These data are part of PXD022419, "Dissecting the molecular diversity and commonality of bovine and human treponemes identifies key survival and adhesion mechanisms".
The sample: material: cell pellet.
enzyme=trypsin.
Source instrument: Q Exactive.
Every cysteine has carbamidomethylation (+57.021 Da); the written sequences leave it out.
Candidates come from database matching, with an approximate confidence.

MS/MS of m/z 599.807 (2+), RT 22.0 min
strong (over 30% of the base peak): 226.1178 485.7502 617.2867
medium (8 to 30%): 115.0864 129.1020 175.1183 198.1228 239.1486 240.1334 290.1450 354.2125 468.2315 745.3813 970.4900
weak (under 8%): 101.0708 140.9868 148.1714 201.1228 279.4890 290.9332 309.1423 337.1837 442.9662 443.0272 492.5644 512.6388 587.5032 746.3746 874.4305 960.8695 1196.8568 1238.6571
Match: IDPQKPTEDR
Probability correct: 0.99
Also possible: none close
Chemical formula: C50H83N15O19
Calculated mass: 1197.5990 Da
Share of listed intensity explained: 70%
Source protein: Uncharacterized protein (HMPREF9195_00692, A0AA87TGZ4)
Protein positions: 234-243
Measured neutral mass: 1197.599 Da
Residues whose order the peaks leave open: I1-D2, P3-Q4, P6-E8
Marked peaks: 617.2867 -> y5; 226.1178 -> internal-PQ; 485.7502 -> y8 2+; 745.3813 -> y6; 175.1183 -> y1; 970.4900 -> y8; 198.1228 -> internal-PQ-CO; 290.1450 -> y2; 354.2125 -> internal-PQK; 101.0708 -> imm. Q; 201.1228 -> a2